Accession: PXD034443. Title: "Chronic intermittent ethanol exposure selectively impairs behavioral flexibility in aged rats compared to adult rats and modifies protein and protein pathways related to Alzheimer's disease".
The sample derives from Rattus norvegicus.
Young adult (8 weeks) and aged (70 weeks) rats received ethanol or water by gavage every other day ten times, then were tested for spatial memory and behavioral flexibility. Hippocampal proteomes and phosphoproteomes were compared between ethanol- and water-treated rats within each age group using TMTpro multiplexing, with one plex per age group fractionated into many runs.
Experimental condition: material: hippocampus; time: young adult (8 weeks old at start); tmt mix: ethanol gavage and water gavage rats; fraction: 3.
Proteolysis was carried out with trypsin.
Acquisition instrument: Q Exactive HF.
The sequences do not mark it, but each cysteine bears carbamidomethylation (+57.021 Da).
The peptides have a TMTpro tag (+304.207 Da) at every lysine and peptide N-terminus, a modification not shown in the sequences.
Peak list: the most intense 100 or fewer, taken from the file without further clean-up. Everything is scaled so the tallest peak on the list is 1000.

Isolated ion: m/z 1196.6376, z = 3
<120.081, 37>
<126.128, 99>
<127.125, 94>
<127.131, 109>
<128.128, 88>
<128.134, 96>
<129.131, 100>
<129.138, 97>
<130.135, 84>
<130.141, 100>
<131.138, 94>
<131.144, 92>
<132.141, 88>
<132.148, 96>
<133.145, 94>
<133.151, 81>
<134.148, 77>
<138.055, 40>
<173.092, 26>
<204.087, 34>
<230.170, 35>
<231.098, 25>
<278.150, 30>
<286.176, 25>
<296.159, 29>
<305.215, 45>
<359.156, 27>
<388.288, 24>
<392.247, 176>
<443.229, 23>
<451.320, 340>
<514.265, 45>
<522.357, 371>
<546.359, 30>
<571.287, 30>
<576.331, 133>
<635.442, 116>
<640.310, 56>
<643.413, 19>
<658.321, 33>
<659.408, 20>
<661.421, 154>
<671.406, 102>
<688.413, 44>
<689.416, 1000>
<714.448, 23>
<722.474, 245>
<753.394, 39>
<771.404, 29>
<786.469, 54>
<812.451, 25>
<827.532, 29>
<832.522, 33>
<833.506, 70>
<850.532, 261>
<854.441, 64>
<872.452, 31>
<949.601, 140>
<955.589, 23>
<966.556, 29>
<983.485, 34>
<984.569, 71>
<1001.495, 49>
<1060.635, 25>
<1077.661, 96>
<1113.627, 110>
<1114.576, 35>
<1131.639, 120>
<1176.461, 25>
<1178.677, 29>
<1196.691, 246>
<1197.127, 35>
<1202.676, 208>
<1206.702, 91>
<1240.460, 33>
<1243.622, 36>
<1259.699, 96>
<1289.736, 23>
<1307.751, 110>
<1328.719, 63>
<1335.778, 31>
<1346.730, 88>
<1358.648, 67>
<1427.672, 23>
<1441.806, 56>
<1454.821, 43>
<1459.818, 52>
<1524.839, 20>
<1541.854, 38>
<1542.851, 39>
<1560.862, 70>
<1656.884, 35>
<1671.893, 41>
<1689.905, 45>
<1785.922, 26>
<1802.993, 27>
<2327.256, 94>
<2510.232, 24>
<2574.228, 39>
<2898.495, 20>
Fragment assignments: 451.320 is y1, 522.357 is y2, 635.442 is y3, 722.474 is y4, 850.532 is y5, 949.601 is y6, 1077.661 is y7, 1206.702 is y8, 1307.751 is y9, 1454.821 is y10, 1541.854 is y11, 1656.884 is y12, 1785.922 is y13, 392.247 is b1, 576.331 is b3, 689.416 is b4, 786.469 is b5, 984.569 is b7, 1131.639 is b8, 1202.676 is b9, 1259.699 is b10, 1346.730 is b11, 1459.818 is b12, 1560.862 is b13, 1689.905 is b14, 1802.993 is b15, 832.522 is y5-H2O, 833.506 is y5-NH3, 1060.635 is y7-NH3, 1289.736 is y9-H2O, 671.406 is b4-H2O, 966.556 is b7-H2O, 1113.627 is b8-H2O, 1328.719 is b11-H2O, 1441.806 is b12-H2O, 1671.893 is b14-H2O, 661.421 is a4, 231.098 is int TE, 278.150 is int PPT-H2O, 296.159 is int PPT, 359.156 is int TEQ, 443.229 is int PPTF, 514.265 is int PPTFA, 571.287 is int PPTFAG, 120.081 is immonium F, 305.215 is cleaved tag, 126.128 is reporter, 127.125 is reporter, 127.131 is reporter, 128.128 is reporter, 128.134 is reporter, 129.131 is reporter, 129.138 is reporter, 130.135 is reporter, 130.141 is reporter, 131.138 is reporter, 131.144 is reporter, 132.141 is reporter, 132.148 is reporter, 133.145 is reporter, 133.151 is reporter, 134.148 is reporter, 1542.851 is y11 iso1
Assignment: SPSLPPTFAGSLTELEDSFTEQVQSLAK
How sure: 99%
Next best: -
Monoisotopic mass: 3586.8904 Da
Precursor mass error: +0.2 ppm
Bonds covered: 25 of 27
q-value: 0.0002
Taxon: Rattus norvegicus
Order taken from the database: P2-S3, P6-T7